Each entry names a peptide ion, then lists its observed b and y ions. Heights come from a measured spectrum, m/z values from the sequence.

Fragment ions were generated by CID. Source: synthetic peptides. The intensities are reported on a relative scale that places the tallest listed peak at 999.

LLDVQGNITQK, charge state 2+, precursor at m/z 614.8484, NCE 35
	1082.5841 / 109 b10
	1002.5214 / 825 y9
	954.5255 / 65 b9
	887.4945 / 282 y8
	853.4778 / 217 b8
	788.4261 / 847 y7
	740.3937 / 43 b7
	660.3675 / 999 y6
	626.3508 / 22 b6
	603.3461 / 109 y5
	569.3293 / 348 b5
	558.3064 / 109 y10^2
	501.7644 / 109 y9^2
	489.3031 / 109 y4
	444.2509 / 22 y8^2
	441.2708 / 261 b4
	394.7167 / 43 y7^2
	376.2191 / 478 y3
	342.2024 / 478 b3
	275.1714 / 43 y2
	227.1754 / 174 b2

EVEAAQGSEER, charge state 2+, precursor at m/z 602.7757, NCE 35
	1030.4324 / 30 b10
	976.4330 / 200 y9
	901.3898 / 30 b9
	847.3904 / 290 y8
	776.3533 / 460 y7
	772.3472 / 50 b8
	705.3162 / 669 y6
	685.3151 / 50 b7
	628.2937 / 140 b6
	577.2576 / 999 y5
	538.2543 / 40 y10^2
	520.2361 / 150 y4
	500.2351 / 140 b5
	488.7202 / 250 y9^2
	433.2041 / 110 y3
	429.1980 / 60 b4
	424.1989 / 50 y8^2
	388.6803 / 20 y7^2
	358.1609 / 60 b3
	353.1617 / 30 y6^2
	304.1616 / 70 y2
	229.1183 / 40 b2

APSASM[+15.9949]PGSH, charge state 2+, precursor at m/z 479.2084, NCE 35
	886.3723 / 43 y9
	802.3400 / 87 b9
	789.3196 / 275 y8
	702.2875 / 116 y7
	631.2504 / 319 y6
	561.2337 / 87 b6
	544.2184 / 145 y5
	443.6898 / 999 y9^2
	414.1983 / 58 b5
	397.1830 / 319 y4
	395.1634 / 130 y8^2
	351.6474 / 14 y7^2
	327.1663 / 116 b4
	256.1292 / 101 b3
	243.1088 / 43 y2
	169.0972 / 101 b2
	156.0768 / 14 y1

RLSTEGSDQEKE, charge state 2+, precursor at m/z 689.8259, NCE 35
	1231.5913 / 30 b11
	1109.4594 / 20 y10
	1103.4963 / 999 b10
	1022.4272 / 30 y9
	974.4537 / 340 b9
	921.3796 / 20 y8
	846.3952 / 659 b8
	792.3370 / 90 y7
	735.3156 / 30 y6
	731.3682 / 120 b7
	648.2835 / 80 y5
	644.3362 / 120 b6
	616.2993 / 60 b11^2
	611.7753 / 120 y11^2
	587.3148 / 230 b5
	555.2333 / 20 y10^2
	552.2518 / 90 b10^2
	533.2566 / 150 y4
	511.7173 / 10 y9^2
	487.7305 / 10 b9^2
	458.2722 / 70 b4
	405.1980 / 60 y3
	368.1614 / 40 y6^2
	357.2245 / 60 b3
	276.1554 / 150 y2
	270.1924 / 20 b2

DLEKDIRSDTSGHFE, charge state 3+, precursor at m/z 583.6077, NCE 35
	879.3479 / 20 y8
	801.3813 / 170 b14^2
	792.3159 / 210 y7
	760.8524 / 270 y13^2
	727.8472 / 949 b13^2
	714.3668 / 110 b6
	696.3311 / 220 y12^2
	677.2889 / 100 y6
	659.3177 / 100 b12^2
	632.2836 / 130 y11^2
	630.8069 / 20 b11^2
	601.2828 / 769 b5
	576.2413 / 50 y5
	574.7702 / 999 y10^2
	536.7671 / 120 b9^2
	518.2281 / 30 y9^2
	489.2092 / 20 y4
	486.2558 / 100 b4
	435.7376 / 30 b7^2
	432.1878 / 20 y3
	358.1609 / 30 b3
	295.1288 / 160 y2
	245.1082 / 10 y4^2
	243.6316 / 10 b4^2
	229.1183 / 40 b2

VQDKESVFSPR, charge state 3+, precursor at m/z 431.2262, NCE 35
	821.4152 / 10 y7
	786.3992 / 150 b7
	692.3726 / 20 y6
	687.3308 / 100 b6
	605.3406 / 40 y5
	600.2988 / 40 b5
	596.8015 / 180 y10^2
	559.2798 / 30 b10^2
	532.7722 / 669 y9^2
	510.7535 / 20 b9^2
	506.2722 / 999 y4
	475.2587 / 30 y8^2
	471.2562 / 20 b4
	467.2375 / 90 b8^2
	411.2112 / 20 y7^2
	393.7032 / 350 b7^2
	359.2037 / 320 y3
	346.6899 / 30 y6^2
	344.1690 / 50 b6^2
	343.1612 / 40 b3
	303.1739 / 50 y5^2
	300.6530 / 20 b5^2
	272.1717 / 140 y2
	253.6397 / 300 y4^2
	228.1343 / 130 b2
	175.1190 / 30 y1

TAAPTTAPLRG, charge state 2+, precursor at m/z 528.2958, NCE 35
	883.4996 / 80 y9
	812.4625 / 380 y8
	715.4097 / 30 y7
	614.3621 / 130 y6
	543.2773 / 30 b6
	513.3143 / 90 y5
	490.7798 / 40 b10^2
	477.7720 / 10 y10^2
	442.2773 / 759 y4
	406.7349 / 999 y8^2
	244.1292 / 120 b3
	173.0921 / 70 b2